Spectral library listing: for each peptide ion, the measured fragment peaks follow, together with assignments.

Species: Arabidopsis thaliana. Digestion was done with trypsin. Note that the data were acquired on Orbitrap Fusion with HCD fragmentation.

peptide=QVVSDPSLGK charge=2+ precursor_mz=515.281
84.080 -> I=100 K-NH3 immonium; 86.096 -> I=12 L/I immonium; 120.345 -> I=7; 129.102 -> I=38 y1-H2O; 135.262 -> I=7; 136.608 -> I=6
146.064 -> I=8; 147.113 -> I=11 y1; 175.119 -> I=11; 181.627 -> I=27; 182.550 -> I=7; 183.113 -> I=26
200.140 -> I=28 a2; 204.134 -> I=16 y2; 210.122 -> I=10 b2-H2O; 228.135 -> I=8 b2; 303.180 -> I=8; 319.118 -> I=23
383.112 -> I=31; 431.195 -> I=8; 433.242 -> I=8; 494.221 -> I=9; 501.303 -> I=88 y5; 506.276 -> I=31 precursor-H2O++
511.250 -> I=23 b5-H2O; 559.748 -> I=10; 560.246 -> I=11; 564.227 -> I=10; 575.234 -> I=9; 605.329 -> I=14
616.334 -> I=12 y6; 641.250 -> I=11; 703.361 -> I=40 y7; 736.372 -> I=11; 802.432 -> I=32 y8; 902.620 -> I=9
Posterior probability: 0.99